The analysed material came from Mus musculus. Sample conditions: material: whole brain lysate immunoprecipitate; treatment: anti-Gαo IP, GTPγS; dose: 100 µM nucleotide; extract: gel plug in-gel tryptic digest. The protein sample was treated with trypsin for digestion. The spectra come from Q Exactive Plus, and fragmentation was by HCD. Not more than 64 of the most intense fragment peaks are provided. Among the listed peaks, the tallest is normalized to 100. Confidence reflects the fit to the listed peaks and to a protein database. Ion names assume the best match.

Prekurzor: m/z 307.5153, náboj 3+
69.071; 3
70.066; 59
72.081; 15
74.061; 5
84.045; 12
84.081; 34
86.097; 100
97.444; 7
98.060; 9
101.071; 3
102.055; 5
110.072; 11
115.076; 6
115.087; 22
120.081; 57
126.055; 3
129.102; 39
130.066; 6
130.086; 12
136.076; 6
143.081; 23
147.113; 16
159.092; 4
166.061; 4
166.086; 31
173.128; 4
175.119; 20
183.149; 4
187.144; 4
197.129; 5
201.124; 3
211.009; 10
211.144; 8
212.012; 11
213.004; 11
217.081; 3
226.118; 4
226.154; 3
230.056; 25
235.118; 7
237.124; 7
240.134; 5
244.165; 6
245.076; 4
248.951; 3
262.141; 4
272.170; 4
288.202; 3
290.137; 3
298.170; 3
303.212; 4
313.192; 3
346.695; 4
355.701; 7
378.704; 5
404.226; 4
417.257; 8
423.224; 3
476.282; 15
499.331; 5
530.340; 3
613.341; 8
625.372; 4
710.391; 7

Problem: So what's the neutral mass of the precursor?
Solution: Subtract 1.00728 from the m/z and multiply the result by 3: 919.524 Da.

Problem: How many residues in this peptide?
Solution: The peptide has 8 residues.

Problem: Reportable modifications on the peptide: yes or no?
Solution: No, there is none to report.

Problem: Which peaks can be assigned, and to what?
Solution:
70.066	P immonium
74.061	T immonium
86.097	L/I immonium
110.072	H immonium
175.119	y(1)
183.149	a(2)
211.144	b(2)
288.202	y(2)
298.170	y(5)-H2O 2+
346.695	y(6)-H2O 2+
355.701	y(6) 2+
404.226	y(7) 2+
476.282	y(4)
613.341	y(5)
710.391	y(6)

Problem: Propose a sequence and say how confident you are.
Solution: {"LPPHSTIR": "99%"}

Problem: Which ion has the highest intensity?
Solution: It is L/I immonium at m/z 86.097: the immonium ion of leucine or isoleucine.